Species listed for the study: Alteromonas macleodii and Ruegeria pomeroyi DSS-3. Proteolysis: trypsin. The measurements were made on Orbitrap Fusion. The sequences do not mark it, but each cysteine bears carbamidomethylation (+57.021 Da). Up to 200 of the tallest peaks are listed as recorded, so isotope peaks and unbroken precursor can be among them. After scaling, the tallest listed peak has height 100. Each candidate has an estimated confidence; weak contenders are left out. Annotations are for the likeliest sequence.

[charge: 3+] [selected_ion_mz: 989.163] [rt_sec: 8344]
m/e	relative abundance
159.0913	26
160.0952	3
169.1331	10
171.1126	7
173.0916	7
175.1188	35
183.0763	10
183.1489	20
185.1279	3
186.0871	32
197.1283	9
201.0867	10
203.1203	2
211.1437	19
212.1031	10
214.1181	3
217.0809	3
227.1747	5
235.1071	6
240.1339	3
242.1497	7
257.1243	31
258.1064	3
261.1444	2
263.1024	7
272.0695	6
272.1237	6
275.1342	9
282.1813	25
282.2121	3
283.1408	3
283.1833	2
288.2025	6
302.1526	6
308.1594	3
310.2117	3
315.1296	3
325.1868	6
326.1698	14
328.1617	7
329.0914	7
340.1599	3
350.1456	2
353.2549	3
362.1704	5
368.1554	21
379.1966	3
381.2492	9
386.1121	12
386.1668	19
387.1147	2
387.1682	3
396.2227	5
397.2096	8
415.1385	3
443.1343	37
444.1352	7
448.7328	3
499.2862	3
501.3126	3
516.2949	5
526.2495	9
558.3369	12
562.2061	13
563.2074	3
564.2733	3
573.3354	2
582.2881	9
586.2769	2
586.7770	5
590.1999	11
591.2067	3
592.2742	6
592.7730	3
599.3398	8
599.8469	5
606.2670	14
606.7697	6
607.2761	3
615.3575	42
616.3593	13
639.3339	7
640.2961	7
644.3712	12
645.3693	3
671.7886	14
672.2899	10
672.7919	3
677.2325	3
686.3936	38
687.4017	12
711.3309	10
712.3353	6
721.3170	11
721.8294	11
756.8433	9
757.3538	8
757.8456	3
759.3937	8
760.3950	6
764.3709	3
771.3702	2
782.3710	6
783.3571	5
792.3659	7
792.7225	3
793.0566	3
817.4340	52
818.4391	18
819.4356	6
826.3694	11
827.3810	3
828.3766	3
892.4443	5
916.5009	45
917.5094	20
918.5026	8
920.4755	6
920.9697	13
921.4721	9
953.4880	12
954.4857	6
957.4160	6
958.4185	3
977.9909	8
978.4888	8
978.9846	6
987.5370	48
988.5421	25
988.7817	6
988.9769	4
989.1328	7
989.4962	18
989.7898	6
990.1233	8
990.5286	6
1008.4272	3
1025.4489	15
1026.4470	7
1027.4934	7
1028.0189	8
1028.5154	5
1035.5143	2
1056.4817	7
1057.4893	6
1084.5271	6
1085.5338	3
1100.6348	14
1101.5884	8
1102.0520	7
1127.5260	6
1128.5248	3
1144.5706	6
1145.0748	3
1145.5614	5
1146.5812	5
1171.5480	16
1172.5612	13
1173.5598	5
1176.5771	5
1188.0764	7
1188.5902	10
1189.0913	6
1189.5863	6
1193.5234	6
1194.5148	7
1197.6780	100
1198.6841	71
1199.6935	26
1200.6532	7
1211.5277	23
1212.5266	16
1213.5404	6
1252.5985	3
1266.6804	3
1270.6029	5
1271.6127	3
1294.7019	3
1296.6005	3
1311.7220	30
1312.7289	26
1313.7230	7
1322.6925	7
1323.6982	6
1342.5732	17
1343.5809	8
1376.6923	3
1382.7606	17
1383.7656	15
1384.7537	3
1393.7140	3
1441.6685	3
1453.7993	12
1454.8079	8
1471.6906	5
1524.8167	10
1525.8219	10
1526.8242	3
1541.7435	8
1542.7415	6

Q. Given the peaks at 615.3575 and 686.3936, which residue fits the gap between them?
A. Observed difference: 71.0361. Matching residue: alanine (A). Residue mass: 71.0371.

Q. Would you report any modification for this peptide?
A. None.

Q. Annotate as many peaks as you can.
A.
* 175.12 = y1
* 288.20 = y2
* 501.31 = y4
* 558.34 = y5
* 615.36 = y6
* 686.39 = y7
* 817.43 = y8
* 916.50 = y9
* 987.54 = y10
* 1100.63 = y11
* 1197.68 = y12
* 599.34 = y12 2+
* 1311.72 = y13
* 1382.76 = y14
* 1453.80 = y15
* 1524.82 = y16
* 201.09 = b2
* 258.11 = b3
* 386.17 = b4
* 582.29 = b6
* 711.33 = b7
* 782.37 = b8
* 1025.45 = b10
* 1211.53 = b11
* 1342.57 = b12
* 1294.70 = y13-NH3
* 183.08 = b2-H2O
* 368.16 = b4-H2O
* 564.27 = b6-H2O
* 1008.43 = b10-NH3
* 1193.52 = b11-H2O
* 1194.51 = b11-NH3
* 173.09 = a2
* 169.13 = internal PV-CO
* 171.11 = internal VA
* 183.15 = internal PL-CO
* 185.13 = internal LA
* 186.09 = internal GQ
* 197.13 = internal PV
* 211.14 = internal PL
* 212.10 = internal NP
* 214.12 = internal NV
* 242.15 = internal VAA
* 257.12 = internal AGQ
* 282.18 = internal PLA
* 283.14 = internal GQP
* 302.15 = internal MVA
* 308.16 = internal PVE-H2O
* 315.13 = internal AEN
* 325.19 = internal QPV
* 326.17 = internal PVE
* 328.16 = internal AAAN
* 381.25 = internal PLAV
* 396.22 = internal ANPL
* 397.21 = internal PVEA
* 526.25 = internal PVEAE
* 640.30 = internal PVEAEN
* 159.09 = immonium W
* 160.10 = immonium W 13C
* 283.18 = internal PLA 13C
* 387.17 = b4 13C
* 599.85 = y12 2+ 13C
* 616.36 = y6 13C
* 687.40 = y7 13C
* 712.34 = b7 13C
* 818.44 = y8 13C
* 819.44 = y8 13C2
* 917.51 = y9 13C
* 988.54 = y10 13C
* 1026.45 = b10 13C
* 1198.68 = y12 13C
* 1199.69 = y12 13C2
* 1212.53 = b11 13C
* 1213.54 = b11 13C2
* 1312.73 = y13 13C
* 1313.72 = y13 13C2
* 1343.58 = b12 13C
* 1383.77 = y14 13C
* 1454.81 = y15 13C
* 1525.82 = y16 13C
* 1526.82 = y16 13C2

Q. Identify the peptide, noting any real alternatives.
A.
#1 EAGQPVEAENWMVAAANPLAVMAGGNVLR | very strong

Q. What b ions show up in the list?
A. b2, b3, b4, b6, b7, b8, b10, b11 and b12.

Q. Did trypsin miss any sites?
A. Zero.